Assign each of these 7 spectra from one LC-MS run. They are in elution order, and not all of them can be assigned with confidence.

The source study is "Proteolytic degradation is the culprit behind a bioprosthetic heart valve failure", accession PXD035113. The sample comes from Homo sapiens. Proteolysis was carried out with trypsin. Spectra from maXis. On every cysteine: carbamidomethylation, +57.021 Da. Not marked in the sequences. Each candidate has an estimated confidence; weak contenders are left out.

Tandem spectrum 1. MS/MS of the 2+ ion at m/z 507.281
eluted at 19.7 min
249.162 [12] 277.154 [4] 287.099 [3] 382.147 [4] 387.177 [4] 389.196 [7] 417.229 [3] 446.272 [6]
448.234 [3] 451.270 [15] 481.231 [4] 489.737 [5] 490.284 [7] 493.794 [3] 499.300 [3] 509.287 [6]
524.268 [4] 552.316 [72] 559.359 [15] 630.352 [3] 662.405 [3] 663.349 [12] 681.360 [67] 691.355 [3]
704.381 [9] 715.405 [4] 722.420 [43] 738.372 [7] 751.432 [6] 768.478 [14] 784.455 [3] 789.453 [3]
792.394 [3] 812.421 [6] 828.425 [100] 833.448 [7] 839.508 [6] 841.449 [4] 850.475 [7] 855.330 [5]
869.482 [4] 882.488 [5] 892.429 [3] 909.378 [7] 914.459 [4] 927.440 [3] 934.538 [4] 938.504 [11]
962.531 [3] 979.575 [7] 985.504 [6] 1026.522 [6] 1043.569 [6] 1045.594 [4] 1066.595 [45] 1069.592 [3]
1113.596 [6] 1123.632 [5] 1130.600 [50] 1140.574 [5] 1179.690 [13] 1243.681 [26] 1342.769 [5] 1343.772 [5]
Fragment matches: none made
Ranked matches: no reliable match
A peptide near this m/z would explain some peaks: IYISGM[Oxidation]APRPSLAK, 3+, precursor 507.28. Ions: 277.154 b2, 768.478 y7, 839.508 y8, 1043.569 y10, 1130.600 y11, 1243.681 y12

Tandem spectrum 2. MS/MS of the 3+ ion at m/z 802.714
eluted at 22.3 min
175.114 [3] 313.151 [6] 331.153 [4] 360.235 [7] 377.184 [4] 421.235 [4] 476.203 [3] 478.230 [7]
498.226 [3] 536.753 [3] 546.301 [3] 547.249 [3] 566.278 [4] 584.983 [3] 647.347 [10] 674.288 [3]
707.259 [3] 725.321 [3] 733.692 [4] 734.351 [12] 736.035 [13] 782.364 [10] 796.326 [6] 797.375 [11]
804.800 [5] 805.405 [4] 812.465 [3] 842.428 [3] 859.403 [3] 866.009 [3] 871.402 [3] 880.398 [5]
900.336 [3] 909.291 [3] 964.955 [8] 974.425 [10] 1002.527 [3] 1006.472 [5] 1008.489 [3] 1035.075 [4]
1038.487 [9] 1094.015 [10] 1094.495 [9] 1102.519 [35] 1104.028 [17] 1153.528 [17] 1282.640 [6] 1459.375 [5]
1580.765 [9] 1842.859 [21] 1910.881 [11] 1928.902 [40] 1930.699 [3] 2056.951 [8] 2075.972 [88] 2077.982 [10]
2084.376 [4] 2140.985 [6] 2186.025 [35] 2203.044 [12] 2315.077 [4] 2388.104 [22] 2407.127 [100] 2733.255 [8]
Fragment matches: 360.235 y3 +GRK, 546.301 y5 +AD, 647.347 y6 +T, 1006.472 y9 +EET, 734.351 y13++, 1928.902 y17, 964.955 y17++, 2075.972 y18 +F, 1038.487 y18++, 1102.519 y19++ +Q, 478.230 b4, 880.398 b15++, 1910.881 y17-H2O, 2186.025 y19-H2O, 313.151 b3-H2O, 547.249 b5-H2O, 377.184 internal-TQF
Ranked matches:
1. TTQFSCTLGEKFEETTADGRK | firm
Molecular formula: C101H160N28O38S; Backbone bonds with an ion: 8 of 20; Source protein: Fatty acid-binding protein 5 (FABP5, Q01469); Protein positions: 62-82; Protein's organism: Homo sapiens

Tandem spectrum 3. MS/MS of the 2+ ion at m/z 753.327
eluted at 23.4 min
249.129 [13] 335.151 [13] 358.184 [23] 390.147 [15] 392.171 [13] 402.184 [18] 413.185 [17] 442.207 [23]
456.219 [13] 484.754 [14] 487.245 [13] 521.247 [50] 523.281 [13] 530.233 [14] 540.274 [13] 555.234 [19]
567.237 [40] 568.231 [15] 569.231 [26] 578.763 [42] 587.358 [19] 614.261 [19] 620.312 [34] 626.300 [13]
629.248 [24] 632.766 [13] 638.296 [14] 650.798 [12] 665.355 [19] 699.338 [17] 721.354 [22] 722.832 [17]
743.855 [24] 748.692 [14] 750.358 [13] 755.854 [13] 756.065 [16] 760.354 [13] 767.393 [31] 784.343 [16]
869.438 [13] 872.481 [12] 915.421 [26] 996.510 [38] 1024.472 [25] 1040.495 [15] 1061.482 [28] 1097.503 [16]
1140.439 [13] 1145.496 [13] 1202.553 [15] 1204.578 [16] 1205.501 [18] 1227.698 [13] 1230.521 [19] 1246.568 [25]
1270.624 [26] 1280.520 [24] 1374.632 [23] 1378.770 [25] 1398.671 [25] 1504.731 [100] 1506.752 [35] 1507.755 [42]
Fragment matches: none made
Ranked matches: none found

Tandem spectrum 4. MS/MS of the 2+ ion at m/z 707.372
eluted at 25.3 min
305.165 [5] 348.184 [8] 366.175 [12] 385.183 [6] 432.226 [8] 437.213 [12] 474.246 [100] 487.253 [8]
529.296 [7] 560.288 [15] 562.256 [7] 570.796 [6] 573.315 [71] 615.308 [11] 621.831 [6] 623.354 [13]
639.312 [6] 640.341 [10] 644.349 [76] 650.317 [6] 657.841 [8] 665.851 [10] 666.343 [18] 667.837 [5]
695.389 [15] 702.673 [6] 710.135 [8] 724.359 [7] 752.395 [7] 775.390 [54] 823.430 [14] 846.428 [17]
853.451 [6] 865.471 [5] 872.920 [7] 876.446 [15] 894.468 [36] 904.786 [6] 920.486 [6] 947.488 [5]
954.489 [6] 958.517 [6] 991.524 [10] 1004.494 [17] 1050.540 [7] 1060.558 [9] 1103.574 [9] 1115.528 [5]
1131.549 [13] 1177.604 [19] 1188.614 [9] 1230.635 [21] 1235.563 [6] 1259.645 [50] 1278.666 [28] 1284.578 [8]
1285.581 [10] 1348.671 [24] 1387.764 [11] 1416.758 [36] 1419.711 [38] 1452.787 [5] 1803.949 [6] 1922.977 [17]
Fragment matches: 1177.604 y10, 657.841 y11++ +H, 366.175 b3 +VHE, 894.468 b8, 876.446 b8-H2O
Ranked matches:
1. VHELQSLSEMLK | speculative

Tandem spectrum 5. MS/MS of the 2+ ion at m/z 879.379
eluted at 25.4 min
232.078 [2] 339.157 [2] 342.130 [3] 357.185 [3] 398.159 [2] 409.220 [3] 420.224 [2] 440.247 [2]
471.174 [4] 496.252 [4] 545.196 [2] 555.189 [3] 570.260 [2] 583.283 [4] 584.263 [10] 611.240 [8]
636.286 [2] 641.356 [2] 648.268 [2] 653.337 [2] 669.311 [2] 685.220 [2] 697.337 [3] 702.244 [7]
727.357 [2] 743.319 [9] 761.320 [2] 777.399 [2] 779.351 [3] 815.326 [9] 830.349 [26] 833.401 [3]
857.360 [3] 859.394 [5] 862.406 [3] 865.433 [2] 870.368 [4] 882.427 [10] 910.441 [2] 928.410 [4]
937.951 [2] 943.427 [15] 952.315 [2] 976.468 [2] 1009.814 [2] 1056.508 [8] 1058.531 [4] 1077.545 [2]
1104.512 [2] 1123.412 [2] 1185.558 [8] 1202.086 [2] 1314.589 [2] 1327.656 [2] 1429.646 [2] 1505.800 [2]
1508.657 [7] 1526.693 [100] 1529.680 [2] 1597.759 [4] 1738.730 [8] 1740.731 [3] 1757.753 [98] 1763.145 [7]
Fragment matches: 409.220 y3 +FSR, 496.252 y4 +S, 583.283 y5 +S, 743.319 y6 +C, 830.349 y7 +S, 943.427 y8 +L, 1056.508 y9 +L, 1185.558 y10 +E, 1314.589 y11 +E, 1429.646 y12 +D, 1526.693 y13 +P, 232.078 b2 +CA, 702.244 b6, 815.326 b7 +L, 928.410 b8 +L, 1508.657 y13-H2O, 555.189 b5-H2O, 870.368 precursor-H2O++, 1757.753 precursor, 342.130 internal-PDE, 471.174 internal-PDEE, 697.337 internal-PDEELL
Ranked matches:
1. CAPDEELLSCSSFSR | firm
Molecular formula: C71H112N20O28S2; Backbone bonds with an ion: 11 of 14; Source protein: Proprotein convertase subtilisin/kexin type 9 (PCSK9, Q8NBP7); Protein positions: 477-491; Protein's organism: Homo sapiens

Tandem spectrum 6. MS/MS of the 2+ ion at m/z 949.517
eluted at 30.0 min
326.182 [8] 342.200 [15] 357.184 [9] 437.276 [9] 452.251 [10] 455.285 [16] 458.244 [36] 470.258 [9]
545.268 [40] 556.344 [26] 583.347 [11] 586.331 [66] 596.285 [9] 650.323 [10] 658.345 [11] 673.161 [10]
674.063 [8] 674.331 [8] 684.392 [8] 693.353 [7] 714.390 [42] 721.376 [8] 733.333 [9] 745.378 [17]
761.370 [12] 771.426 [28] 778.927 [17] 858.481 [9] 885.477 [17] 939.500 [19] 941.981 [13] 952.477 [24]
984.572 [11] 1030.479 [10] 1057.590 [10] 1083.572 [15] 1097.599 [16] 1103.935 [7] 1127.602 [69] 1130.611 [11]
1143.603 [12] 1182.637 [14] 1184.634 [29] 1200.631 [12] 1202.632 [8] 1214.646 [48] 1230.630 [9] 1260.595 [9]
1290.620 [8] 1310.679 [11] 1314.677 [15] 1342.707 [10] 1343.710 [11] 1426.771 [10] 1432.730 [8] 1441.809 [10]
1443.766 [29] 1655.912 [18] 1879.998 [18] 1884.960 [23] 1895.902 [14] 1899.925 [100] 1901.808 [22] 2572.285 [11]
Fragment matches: 714.390 y6, 1127.602 y9 +KER, 1655.912 y14, 771.426 b7, 1342.707 b12, 1441.809 b13 +V, 1343.710 b12 M+1
Ranked matches:
1. LEQSTIVKERGTVYFK | tentative

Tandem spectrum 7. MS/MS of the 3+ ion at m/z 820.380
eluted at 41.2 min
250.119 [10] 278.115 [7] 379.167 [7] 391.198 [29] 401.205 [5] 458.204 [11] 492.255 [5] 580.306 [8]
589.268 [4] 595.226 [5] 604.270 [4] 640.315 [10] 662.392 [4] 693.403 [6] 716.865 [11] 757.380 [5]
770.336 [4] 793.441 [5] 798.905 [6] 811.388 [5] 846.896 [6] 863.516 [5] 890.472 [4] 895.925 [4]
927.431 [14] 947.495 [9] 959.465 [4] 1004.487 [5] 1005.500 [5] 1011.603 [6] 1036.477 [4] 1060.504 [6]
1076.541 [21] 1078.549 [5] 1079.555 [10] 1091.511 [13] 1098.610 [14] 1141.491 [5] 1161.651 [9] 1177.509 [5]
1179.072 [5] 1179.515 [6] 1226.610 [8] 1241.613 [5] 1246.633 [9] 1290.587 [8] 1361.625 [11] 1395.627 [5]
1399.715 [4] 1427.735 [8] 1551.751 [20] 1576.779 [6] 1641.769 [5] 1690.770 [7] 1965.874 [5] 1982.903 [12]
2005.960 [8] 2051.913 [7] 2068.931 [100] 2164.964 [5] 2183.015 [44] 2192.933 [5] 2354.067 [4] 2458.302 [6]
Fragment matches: 640.315 y5, 1177.509 y9, 1290.587 y10 +I, 1361.625 y11 +A, 1690.770 y14 +SEI, 927.431 y15++ +Y, 2068.931 y17 +SQ, 1091.511 y18++ +I, 278.115 b2 +NY, 391.198 b3 +I, 2051.913 y17-NH3, 2164.964 y18-NH3, 589.268 b5-NH3, 250.119 a2, 401.205 internal-SEIA
Ranked matches:
1. NYISQYSEIAIQM[Oxidation]MMHMQPK | speculative
2. NYISQYSEIAIQMM[Oxidation]MHMQPK | speculative
3. NYISQYSEIAIQMMM[Oxidation]HMQPK | speculative
Source protein: Prosaposin (PSAP, P07602); Protein positions: 243-262; Protein's organism: Homo sapiens